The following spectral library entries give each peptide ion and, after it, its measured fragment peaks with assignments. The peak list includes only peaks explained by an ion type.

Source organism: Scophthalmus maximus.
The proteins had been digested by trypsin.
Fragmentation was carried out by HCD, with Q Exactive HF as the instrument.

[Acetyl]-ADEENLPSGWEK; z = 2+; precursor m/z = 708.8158
1. m/z 114.055, Int. 9 = b1
2. m/z 129.102, Int. 12 = y1-H2O
3. m/z 147.113, Int. 20 = y1
4. m/z 229.083, Int. 16 = b2
5. m/z 245.077, Int. 27 = int(DE)
6. m/z 276.158, Int. 10 = y2
7. m/z 358.124, Int. 23 = b3
8. m/z 374.120, Int. 8 = int(DEE)
9. m/z 487.165, Int. 17 = b4
10. m/z 488.162, Int. 8 = int(DEEN)
11. m/z 606.289, Int. 8 = y5
12. m/z 703.340, Int. 100 = y6
13. m/z 714.294, Int. 12 = b6
14. m/z 816.429, Int. 14 = y7
15. m/z 930.464, Int. 17 = y8
16. m/z 1042.481, Int. 8 = y9-NH3
17. m/z 1059.511, Int. 14 = y9
Chance of being right: 0.99

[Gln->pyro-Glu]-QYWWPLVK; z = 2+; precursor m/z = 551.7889
1. m/z 129.102, Int. 7 = y1-H2O
2. m/z 130.086, Int. 7 = y1-NH3
3. m/z 136.076, Int. 7 = immonium Y
4. m/z 147.112, Int. 12 = y1
5. m/z 159.092, Int. 100 = immonium W
6. m/z 183.150, Int. 4 = int(PL-CO)
7. m/z 211.144, Int. 10 = int(PL)
8. m/z 246.180, Int. 13 = y2
9. m/z 247.108, Int. 9 = a2
10. m/z 310.212, Int. 7 = int(PLV)
11. m/z 359.263, Int. 5 = y3
12. m/z 406.223, Int. 3 = y6-NH3++
13. m/z 456.318, Int. 56 = y4
14. m/z 461.182, Int. 5 = b3
15. m/z 642.397, Int. 24 = y5
16. m/z 647.262, Int. 3 = b4
17. m/z 828.479, Int. 6 = y6
Chance of being right: 0.99

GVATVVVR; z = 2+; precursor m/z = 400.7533
1. m/z 129.102, Int. 100 = a2
2. m/z 143.118, Int. 26 = int(VA-CO)
3. m/z 145.097, Int. 4 = int(AT-CO)
4. m/z 157.097, Int. 35 = b2
5. m/z 171.113, Int. 7 = int(VA)
6. m/z 173.093, Int. 6 = int(AT)
7. m/z 173.129, Int. 3 = int(TV-CO)
8. m/z 175.119, Int. 19 = y1
9. m/z 183.113, Int. 3 = int(TV-H2O)
10. m/z 201.123, Int. 4 = int(TV)
11. m/z 228.135, Int. 6 = b3
12. m/z 274.188, Int. 3 = y2
13. m/z 311.174, Int. 4 = b4-H2O
14. m/z 313.704, Int. 10 = y6-H2O++
15. m/z 329.184, Int. 3 = b4
16. m/z 373.256, Int. 19 = y3
17. m/z 391.747, Int. 3 = prec-H2O++
18. m/z 472.324, Int. 22 = y4
19. m/z 573.373, Int. 32 = y5
20. m/z 644.409, Int. 68 = y6
Chance of being right: 0.99

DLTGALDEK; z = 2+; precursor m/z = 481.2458
1. m/z 129.102, Int. 12 = y1-H2O
2. m/z 130.086, Int. 5 = y1-NH3
3. m/z 147.113, Int. 9 = y1
4. m/z 159.076, Int. 5 = int(TG)
5. m/z 201.123, Int. 100 = a2
6. m/z 229.118, Int. 24 = b2
7. m/z 230.114, Int. 5 = int(TGA)
8. m/z 258.145, Int. 10 = y2-H2O
9. m/z 276.155, Int. 14 = y2
10. m/z 330.166, Int. 4 = b3
11. m/z 367.190, Int. 3 = y7++
12. m/z 391.182, Int. 9 = y3
13. m/z 440.213, Int. 4 = b5-H2O
14. m/z 458.224, Int. 6 = b5
15. m/z 472.235, Int. 6 = prec-H2O++
16. m/z 504.267, Int. 7 = y4
17. m/z 575.302, Int. 8 = y5
18. m/z 632.325, Int. 33 = y6
19. m/z 668.323, Int. 4 = b7-H2O
20. m/z 715.356, Int. 2 = y7-H2O
21. m/z 733.373, Int. 68 = y7
Chance of being right: 0.99

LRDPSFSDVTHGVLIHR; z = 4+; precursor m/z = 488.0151
1. m/z 110.071, Int. 15 = immonium H
2. m/z 120.081, Int. 100 = immonium F
3. m/z 173.128, Int. 6 = int(VT-CO)
4. m/z 175.119, Int. 13 = y1
5. m/z 201.124, Int. 4 = int(VT)
6. m/z 312.178, Int. 8 = y2
7. m/z 385.220, Int. 12 = b3
8. m/z 416.251, Int. 16 = y7++
9. m/z 466.774, Int. 13 = y8++
10. m/z 482.275, Int. 5 = b4
11. m/z 516.308, Int. 10 = y9++
12. m/z 538.345, Int. 8 = y4
13. m/z 551.296, Int. 17 = b5-H2O
14. m/z 569.304, Int. 40 = b5
15. m/z 573.822, Int. 21 = y10++
16. m/z 608.339, Int. 6 = y11-H2O++
17. m/z 617.338, Int. 46 = y11++
18. m/z 688.376, Int. 7 = a6
19. m/z 690.871, Int. 12 = y12++
20. m/z 694.436, Int. 25 = y6
21. m/z 716.372, Int. 12 = b6
22. m/z 831.496, Int. 10 = y7
23. m/z 932.551, Int. 5 = y8
Chance of being right: 0.99

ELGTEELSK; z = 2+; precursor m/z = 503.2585
1. m/z 129.103, Int. 5 = y1-H2O
2. m/z 147.113, Int. 9 = y1
3. m/z 215.139, Int. 100 = a2
4. m/z 225.124, Int. 33 = b2-H2O
5. m/z 234.145, Int. 20 = y2
6. m/z 243.134, Int. 10 = b2
7. m/z 347.229, Int. 10 = y3
8. m/z 353.684, Int. 4 = y6++
9. m/z 373.191, Int. 15 = y7-H2O++
10. m/z 383.192, Int. 7 = b4-H2O
11. m/z 429.733, Int. 4 = y8-H2O++
12. m/z 476.274, Int. 14 = y4
13. m/z 512.233, Int. 4 = b5-H2O
14. m/z 587.302, Int. 7 = y5-H2O
15. m/z 605.315, Int. 28 = y5
16. m/z 706.364, Int. 8 = y6
17. m/z 746.351, Int. 5 = y7-NH3
Chance of being right: 0.99